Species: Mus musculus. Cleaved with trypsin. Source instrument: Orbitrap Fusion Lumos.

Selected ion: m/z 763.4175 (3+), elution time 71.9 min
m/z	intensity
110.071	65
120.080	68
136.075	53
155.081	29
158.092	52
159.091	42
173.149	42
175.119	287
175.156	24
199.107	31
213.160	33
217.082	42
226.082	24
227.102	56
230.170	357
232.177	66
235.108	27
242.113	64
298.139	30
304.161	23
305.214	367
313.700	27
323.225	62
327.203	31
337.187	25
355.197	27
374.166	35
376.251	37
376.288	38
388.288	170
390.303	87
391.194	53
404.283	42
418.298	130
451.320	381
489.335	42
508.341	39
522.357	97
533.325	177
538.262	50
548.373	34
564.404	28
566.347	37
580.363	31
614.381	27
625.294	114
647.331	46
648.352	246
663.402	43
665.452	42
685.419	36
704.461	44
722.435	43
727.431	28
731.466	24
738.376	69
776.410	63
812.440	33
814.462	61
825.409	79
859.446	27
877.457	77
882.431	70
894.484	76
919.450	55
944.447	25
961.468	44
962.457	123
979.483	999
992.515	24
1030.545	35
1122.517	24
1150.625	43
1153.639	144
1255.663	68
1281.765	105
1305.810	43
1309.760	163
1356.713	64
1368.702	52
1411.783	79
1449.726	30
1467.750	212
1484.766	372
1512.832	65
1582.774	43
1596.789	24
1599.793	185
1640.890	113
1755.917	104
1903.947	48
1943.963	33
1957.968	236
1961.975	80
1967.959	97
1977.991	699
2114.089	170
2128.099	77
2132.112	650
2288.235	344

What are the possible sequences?
(+304.21)-LDDQTK(+304.21)PGSLSFSER [confident]

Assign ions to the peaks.
immonium F 120.080; y1-NH3 158.092; y1 175.119; internal PGS 242.113; y2 304.161; intact tag 305.214; internal PGSL 355.197; y3-NH3 374.166; a1 390.303; y3 391.194; b1 418.298; b2 533.325; y4 538.262; y5 625.294; b3 648.352; y6 738.376; b4 776.410; y12-NH3(2+) 812.440; y7 825.409; b5-H2O 859.446; b5 877.457; y8 882.431; y9-H2O 961.468; y9-NH3 962.457; y9 979.483; a6 1281.765; b6 1309.760; y10 1411.783; y11 1512.832; y12 1640.890; y13 1755.917; prec 2288.235

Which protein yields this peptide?
Runt-related transcription factor 1 (Runx1, Q03347), residues 183 to 197.